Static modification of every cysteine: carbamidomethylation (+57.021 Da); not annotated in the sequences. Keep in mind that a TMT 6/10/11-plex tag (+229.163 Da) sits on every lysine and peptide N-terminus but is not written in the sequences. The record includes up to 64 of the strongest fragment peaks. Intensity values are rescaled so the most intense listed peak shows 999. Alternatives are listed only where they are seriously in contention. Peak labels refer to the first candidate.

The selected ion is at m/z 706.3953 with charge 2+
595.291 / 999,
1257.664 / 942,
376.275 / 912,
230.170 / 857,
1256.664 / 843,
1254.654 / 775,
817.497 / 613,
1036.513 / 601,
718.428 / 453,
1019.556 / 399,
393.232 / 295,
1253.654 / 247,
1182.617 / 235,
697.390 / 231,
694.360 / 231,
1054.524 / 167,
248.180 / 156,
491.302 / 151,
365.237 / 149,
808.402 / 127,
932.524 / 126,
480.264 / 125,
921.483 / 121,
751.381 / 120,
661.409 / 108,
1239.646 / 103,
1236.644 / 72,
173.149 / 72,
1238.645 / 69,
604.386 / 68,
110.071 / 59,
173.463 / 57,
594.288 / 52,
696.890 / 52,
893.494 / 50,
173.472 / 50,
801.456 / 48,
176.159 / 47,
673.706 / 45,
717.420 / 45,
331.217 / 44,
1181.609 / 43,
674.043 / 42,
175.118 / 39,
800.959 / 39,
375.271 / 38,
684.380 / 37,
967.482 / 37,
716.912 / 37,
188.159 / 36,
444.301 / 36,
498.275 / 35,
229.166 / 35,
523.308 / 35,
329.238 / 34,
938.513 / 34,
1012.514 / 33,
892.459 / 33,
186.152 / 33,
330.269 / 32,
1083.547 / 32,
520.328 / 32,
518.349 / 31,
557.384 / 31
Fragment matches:
m/z 595.291: b3
m/z 376.275: y1
m/z 230.170: whole tag
m/z 817.497: y6
m/z 1036.513: b8
m/z 718.428: y5
m/z 1019.556: y8
m/z 393.232: b1
m/z 697.390: prec-H2O 2+
m/z 694.360: b4
m/z 491.302: y2
m/z 365.237: a1
m/z 808.402: b6
m/z 932.524: y7
m/z 480.264: b2
m/z 921.483: b7
m/z 751.381: b5
m/z 661.409: y4
m/z 604.386: y3
m/z 893.494: a7
Possible sequences:
* YSDVGGLDK [very high, 99%]
Calculated monoisotopic mass: 1410.7760 Da
Mass error: +0.0 ppm
Share of listed intensity explained: 57%
Bonds covered: 8 of 8
Residues the ladder does not order: none

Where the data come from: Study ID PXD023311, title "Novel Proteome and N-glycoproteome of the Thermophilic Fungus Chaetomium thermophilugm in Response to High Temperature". The sample derives from Thermochaetoides thermophila. The proteins were cleaved with trypsin. Acquisition details: instrument Q Exactive Plus, fragmentation HCD.